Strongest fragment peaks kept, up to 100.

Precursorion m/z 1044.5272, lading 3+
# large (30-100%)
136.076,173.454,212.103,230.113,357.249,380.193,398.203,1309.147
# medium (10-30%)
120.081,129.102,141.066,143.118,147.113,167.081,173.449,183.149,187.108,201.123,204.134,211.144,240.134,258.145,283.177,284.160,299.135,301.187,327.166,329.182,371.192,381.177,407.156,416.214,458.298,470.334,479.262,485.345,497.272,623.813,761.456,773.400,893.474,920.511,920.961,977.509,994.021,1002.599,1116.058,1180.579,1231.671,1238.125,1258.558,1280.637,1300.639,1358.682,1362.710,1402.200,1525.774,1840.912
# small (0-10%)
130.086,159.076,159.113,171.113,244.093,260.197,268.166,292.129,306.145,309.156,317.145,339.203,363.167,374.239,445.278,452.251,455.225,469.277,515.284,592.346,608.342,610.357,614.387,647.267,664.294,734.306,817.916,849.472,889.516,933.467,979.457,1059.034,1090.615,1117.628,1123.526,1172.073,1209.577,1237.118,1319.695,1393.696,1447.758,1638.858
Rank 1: GTAVSVGSIENYISDLYMNDLQFEKPIK
Confidence: 0.70
Not ruled out: GTAVSVGSIENYISDLYMNDLQFEKPLK, probability 0.30
Leucine and isoleucine cannot be told apart here.
Observed mass: 3130.560 Da
Interpreted peaks (top candidate):
212.103	b3-H2O
1309.147	y22++
398.203	b5-H2O
357.249	y3
136.076	Imm-Y
230.113	b3
301.187	a4
1402.200	y24++
1525.774	y12
129.102	y1-H2O
497.272	b6-H2O
1180.579	y19++
485.345	y4
1362.710	y11
761.456	y6
329.182	b4
1231.671	y10
147.113	y1
211.144	PI internal
120.081	Imm-F
920.961	y15++
1116.058	y18++
416.214	b5
258.145	EK internal
1358.682	y23++
183.149	PI-CO internal
1840.912	y15
1280.637	y21++
141.066	b2-H2O
240.134	EK-H2O internal
143.118	AV-CO internal
1300.639	y22-NH3++
1002.599	y8
187.108	VS internal
977.509	y16++
201.123	SI internal
407.156	ENY internal
1059.034	y17++
889.516	y7
1237.118	y20++
614.387	y5
1393.696	y24-NH3++
260.197	y2
159.113	VS-CO internal
159.076	b2
1172.073	y19-NH3++
244.093	EN internal
1638.858	y13
171.113	AV internal
1117.628	y9
130.086	y1-NH3
515.284	b6

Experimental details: Species in the dataset: Sulfurospirillum multivorans and Sulfurospirillum cavolei NBRC 109482. Sample details: material: cells; extract: crude extract, short SDS gel cleanup. Digestion enzyme: trypsin. Instrument and fragmentation method: Orbitrap Fusion, HCD.